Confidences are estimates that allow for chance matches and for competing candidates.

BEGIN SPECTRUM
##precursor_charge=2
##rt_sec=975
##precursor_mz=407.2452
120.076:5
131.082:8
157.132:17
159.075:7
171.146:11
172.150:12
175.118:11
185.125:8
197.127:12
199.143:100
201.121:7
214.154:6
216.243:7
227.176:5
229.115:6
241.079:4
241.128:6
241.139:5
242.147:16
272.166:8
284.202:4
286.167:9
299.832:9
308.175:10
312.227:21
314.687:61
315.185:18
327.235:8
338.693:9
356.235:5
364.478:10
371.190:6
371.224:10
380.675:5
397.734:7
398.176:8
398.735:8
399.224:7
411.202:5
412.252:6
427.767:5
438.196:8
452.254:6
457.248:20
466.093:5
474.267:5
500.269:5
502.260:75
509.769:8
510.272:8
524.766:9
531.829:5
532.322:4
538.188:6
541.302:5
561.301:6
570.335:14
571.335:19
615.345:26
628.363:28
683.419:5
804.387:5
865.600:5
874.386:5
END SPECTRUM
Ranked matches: {"VVIPTER": "possible, 50%", "VVLETPR": "unlikely, 5%"}
Different peptides fit this precursor.
Precursor neutral mass: 812.476 Da
Marked peaks, taking the likeliest candidate: a2+ (171.146), y1+ (175.118), b2+ (199.143), y5++ (308.175), b3+ (312.227), y4+ (502.260), y5+ (615.345)
Another precursor seems to contribute: AGLLGQPR, 2+, precursor 406.24. Ions: b3+ (242.147), b5+ (412.252), y4+ (457.248), y5+ (570.335), y6+ (683.419)

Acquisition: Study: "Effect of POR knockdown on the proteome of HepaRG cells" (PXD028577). Sample source (organism): Homo sapiens. Conditions of this sample: strain: HepaRG; material: differentiated HepaRG cells. Protease: trypsin. For these measurements the instrument was 6550 iFunnel Q-TOF LC/MS.